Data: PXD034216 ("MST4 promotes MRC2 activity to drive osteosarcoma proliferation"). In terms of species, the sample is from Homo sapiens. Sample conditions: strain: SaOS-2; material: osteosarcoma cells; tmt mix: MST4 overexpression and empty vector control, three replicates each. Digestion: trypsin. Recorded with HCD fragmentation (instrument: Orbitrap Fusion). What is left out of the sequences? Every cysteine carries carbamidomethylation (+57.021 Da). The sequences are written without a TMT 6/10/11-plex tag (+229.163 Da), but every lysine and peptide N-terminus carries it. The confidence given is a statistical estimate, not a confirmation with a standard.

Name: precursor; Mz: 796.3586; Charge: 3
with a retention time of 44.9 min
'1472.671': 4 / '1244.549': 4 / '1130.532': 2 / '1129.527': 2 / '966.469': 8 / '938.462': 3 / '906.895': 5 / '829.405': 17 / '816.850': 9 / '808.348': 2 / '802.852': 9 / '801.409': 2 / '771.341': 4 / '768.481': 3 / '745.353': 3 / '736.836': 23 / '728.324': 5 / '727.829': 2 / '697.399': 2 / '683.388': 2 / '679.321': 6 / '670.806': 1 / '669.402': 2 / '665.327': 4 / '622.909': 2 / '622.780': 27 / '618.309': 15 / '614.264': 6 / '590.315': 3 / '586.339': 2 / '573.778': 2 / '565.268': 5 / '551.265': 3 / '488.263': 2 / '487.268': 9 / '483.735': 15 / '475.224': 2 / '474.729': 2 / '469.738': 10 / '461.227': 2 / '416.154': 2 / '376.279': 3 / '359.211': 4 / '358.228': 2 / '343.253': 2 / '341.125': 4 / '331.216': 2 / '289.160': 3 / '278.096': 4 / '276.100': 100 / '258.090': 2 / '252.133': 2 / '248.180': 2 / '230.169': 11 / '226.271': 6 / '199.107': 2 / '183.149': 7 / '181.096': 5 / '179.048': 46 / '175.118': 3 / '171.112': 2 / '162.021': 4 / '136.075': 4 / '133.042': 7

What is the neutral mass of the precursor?
From (m/z − 1.00728) × 3 we get 2386.054 Da.

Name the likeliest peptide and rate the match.
1. EQMPNHYDLDCPTAPIPC | very high, 99%

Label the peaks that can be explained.
imm. C(cam) = 133.042; imm. Y = 136.075; internal PT-CO = 171.112; y1+ = 179.048; internal PT-H2O = 181.096; internal PT = 199.107; cleaved tag = 230.169; y2-H2O+ = 258.090; y2+ = 276.100; a1+ = 331.216; b1+ = 359.211; internal HYD = 416.154; b6-H2O++ = 474.729; b6-NH3++ = 475.224; b6++ = 483.735; b2+ = 487.268; b7++ = 565.268; a3+ = 590.315; b8-NH3++ = 614.264; b3+ = 618.309; b8++ = 622.780; b9-NH3++ = 670.806; b9++ = 679.321; b10-H2O++ = 727.829; b10-NH3++ = 728.324; b10++ = 736.836; a5+ = 801.409; b11++ = 816.850; b5+ = 829.405; b13-H2O++ = 906.895; a6+ = 938.462; b6+ = 966.469; b7+ = 1129.527; b7+ isotope = 1130.532; b8+ = 1244.549; b10+ = 1472.671

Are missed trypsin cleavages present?
Zero missed sites.

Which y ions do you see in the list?
y1 and y2.

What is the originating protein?
TNF receptor-associated factor 6 (TRAF6, Q9Y4K3), residues 225 to 242.